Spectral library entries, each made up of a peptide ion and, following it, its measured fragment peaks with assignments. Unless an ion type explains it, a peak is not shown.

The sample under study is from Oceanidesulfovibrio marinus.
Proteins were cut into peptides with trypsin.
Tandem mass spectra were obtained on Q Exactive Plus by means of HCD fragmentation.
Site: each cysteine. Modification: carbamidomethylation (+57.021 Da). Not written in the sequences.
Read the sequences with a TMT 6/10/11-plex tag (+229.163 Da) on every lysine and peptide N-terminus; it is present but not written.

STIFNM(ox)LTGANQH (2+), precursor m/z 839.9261
110.071: 46 "immonium H"
156.077: 100 "y1"
230.170: 17 "tag ion"
243.108: 7 "int. NQ"
266.125: 10 "y2-H2O"
267.108: 20 "y2-NH3"
284.136: 5 "y2"
317.201: 6 "b1"
381.151: 7 "y3-NH3"
398.177: 13 "y3"
418.249: 9 "b2"
469.215: 5 "y4"
509.210: 4 "y5-NH3"
526.236: 12 "y5"
531.333: 16 "b3"
610.258: 4 "y6-NH3"
627.284: 8 "y6"
678.402: 11 "b4"
792.445: 12 "b5"
807.924: 43 "prec-CH4SO++"
830.915: 5 "prec-H2O++"
831.412: 11 "prec-NH3++"
875.481: 6 "b6-CH4SO"
939.479: 8 "b6"
988.566: 7 "b7-CH4SO"
1052.566: 6 "b7"
1089.614: 6 "b8-CH4SO"
1153.610: 5 "b8"
1217.670: 6 "b10-CH4SO"
1331.717: 5 "b11-CH4SO"
1459.771: 5 "b12-CH4SO"
P(correct): 99%